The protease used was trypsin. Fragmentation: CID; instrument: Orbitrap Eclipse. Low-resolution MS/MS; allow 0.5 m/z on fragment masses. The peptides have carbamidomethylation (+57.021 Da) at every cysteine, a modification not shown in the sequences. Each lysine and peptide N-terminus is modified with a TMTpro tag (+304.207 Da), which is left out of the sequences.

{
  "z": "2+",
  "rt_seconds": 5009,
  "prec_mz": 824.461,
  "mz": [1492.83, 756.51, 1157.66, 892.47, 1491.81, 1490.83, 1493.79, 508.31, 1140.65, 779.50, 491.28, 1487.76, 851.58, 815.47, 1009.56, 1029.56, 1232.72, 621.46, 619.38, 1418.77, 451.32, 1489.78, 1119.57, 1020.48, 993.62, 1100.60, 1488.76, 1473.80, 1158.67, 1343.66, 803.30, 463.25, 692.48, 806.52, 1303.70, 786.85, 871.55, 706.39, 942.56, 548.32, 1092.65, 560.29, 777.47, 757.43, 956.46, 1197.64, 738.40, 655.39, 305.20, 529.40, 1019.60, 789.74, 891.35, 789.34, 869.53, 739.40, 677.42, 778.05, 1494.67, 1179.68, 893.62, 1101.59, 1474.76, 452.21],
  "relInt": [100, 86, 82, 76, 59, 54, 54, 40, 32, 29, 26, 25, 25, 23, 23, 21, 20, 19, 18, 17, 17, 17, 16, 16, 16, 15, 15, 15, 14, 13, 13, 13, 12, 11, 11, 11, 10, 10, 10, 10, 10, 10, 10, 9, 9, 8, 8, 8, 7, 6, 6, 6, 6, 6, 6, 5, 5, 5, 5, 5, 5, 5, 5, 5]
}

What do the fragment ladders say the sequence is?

The precursor, m/z 824.461 with charge state 2+, has neutral mass 1646.907 Da.

y series, reading in from the C-terminus, initial value water plus a proton (19.018):
y? 529.40: +510.38 = a gap that this step does not resolve
y? 756.51: +227.11 = maybe A + R, or L/I + N, or Q + V; order not shown
y? 871.55: +115.04 = D
y? 942.56: +71.01 = A
y? 1029.56: +87.00 = S
y? 1100.60: +71.04 = A
y? 1157.66: +57.06 = G
Intact peptide (MH+) less the final y ion: 490.25 = W with the terminal +304.21

The b series goes from the N-terminus, and its starting value is a proton (1.007):
b1 491.28: +490.27 = W with the terminal +304.21
b2 548.32: +57.04 = G
b3 619.38: +71.06 = A
b4 706.39: +87.01 = S
b5 777.47: +71.08 = A
b6 892.47: +115.00 = D
b7 1020.48: +128.01 = Q
b8 1119.57: +99.09 = V
b9 1232.72: +113.15 = L/I
b10 1303.70: +70.98 = A
b12 1473.80: +170.10 = maybe A + V, or G + L/I; order not shown
Spacing between the final b ion and MH+ minus water: 156.10 = R

These steps get as far as WGASADQVLA{170.10}R, leaving the gaps open. Each L may be isoleucine.

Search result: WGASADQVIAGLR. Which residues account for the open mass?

- GL: calculated 170.106, observed 170.10
Total: 1646.906 Da calculated, 1646.907 Da from the precursor.

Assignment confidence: 99%
What each peak is:
| m/z | ion |
|---|---|
| 529.40 | y5 |
| 756.51 | y7 |
| 871.55 | y8 |
| 942.56 | y9 |
| 1029.56 | y10 |
| 1100.60 | y11 |
| 1157.66 | y12 |
| 491.28 | b1 |
| 548.32 | b2 |
| 619.38 | b3 |
| 706.39 | b4 |
| 777.47 | b5 |
| 892.47 | b6 |
| 1020.48 | b7 |
| 1119.57 | b8 |
| 1232.72 | b9 |
| 1303.70 | b10 |
| 1473.80 | b12 |
| 738.40 | y7-18 |
| 1140.65 | y12-17 |
| 1343.66 | b11-17 |
| 463.25 | a1 |
| 815.47 | p-18^2+ |
| 757.43 | y7 M+1 |
| 893.62 | b6 M+1 |
| 1158.67 | y12 M+1 |
| 1474.76 | b12 M+1 |